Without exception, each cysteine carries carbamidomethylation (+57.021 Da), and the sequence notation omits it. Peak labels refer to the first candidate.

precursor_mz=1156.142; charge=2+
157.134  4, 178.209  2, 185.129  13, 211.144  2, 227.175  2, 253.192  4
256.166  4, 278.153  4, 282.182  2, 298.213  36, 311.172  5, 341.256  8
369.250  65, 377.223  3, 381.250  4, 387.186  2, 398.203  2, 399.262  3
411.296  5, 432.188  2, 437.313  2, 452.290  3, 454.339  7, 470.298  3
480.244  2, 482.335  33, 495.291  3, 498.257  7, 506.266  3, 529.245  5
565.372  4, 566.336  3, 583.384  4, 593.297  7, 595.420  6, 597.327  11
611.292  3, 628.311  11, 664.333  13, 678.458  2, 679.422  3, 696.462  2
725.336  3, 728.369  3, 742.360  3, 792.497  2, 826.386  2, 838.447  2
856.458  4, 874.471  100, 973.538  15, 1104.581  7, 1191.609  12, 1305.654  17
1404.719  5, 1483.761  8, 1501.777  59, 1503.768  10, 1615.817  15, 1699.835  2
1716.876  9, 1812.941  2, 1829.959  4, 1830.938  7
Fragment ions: 278.153 [y2], 377.223 [y3], 506.266 [y4], 593.297 [y5], 664.333 [y6], 874.471 [y8], 973.538 [y9], 1104.581 [y10], 1191.609 [y11], 1305.654 [y12], 1404.719 [y13], 1501.777 [y14], 1615.817 [y15], 1716.876 [y16], 1829.959 [y17], 185.129 [b2], 298.213 [b3], 369.250 [b4], 482.335 [b5], 595.420 [b6], 696.462 [b7], 856.458 [y8-H2O], 1483.761 [y14-H2O], 1699.835 [y16-NH3], 1812.941 [y17-NH3], 678.458 [b7-H2O], 792.497 [b8-H2O], 157.134 [a2], 341.256 [a4], 454.339 [a5], 211.144 [PI internal], 227.175 [II internal], 282.182 [PIA internal], 311.172 [NPV internal], 381.250 [VPIA internal], 387.186 [ASEV internal], 398.203 [PVNS internal], 399.262 [AIIT internal], 411.296 [IIAI internal], 432.188 [VNSM internal], 498.257 [PIASE internal], 529.245 [PVNSM internal], 597.327 [PIASEV internal], 628.311 [PVNSMV internal]
Rank 1: AIIAIITNPVNSMVPIASEVMK (confidence 99%)
Modifications: none | Calculated monoisotopic mass: 2310.2691 Da | Cleavages seen: 18 of 21 | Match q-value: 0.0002 | Source protein: Malate dehydrogenase (LOC113495992, A0A7E5VRR1) | Location: 140-161 | Protein's organism: Trichoplusia ni | Residues the ladder does not order: A1-I2, P15-I16, M21-K22

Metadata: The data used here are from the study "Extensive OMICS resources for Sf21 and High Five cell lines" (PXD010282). The study covers Spodoptera frugiperda and Trichoplusia ni. The sample: strain: High Five; material: cells; extract: tryptic peptides, high pH reversed-phase prefractionated; method: MaxQuant Andromeda peak list, HCD FTMS. Proteolysis was carried out with trypsin. Processing: isotope clusters collapsed and converted to charge 1; other peaks left as measured.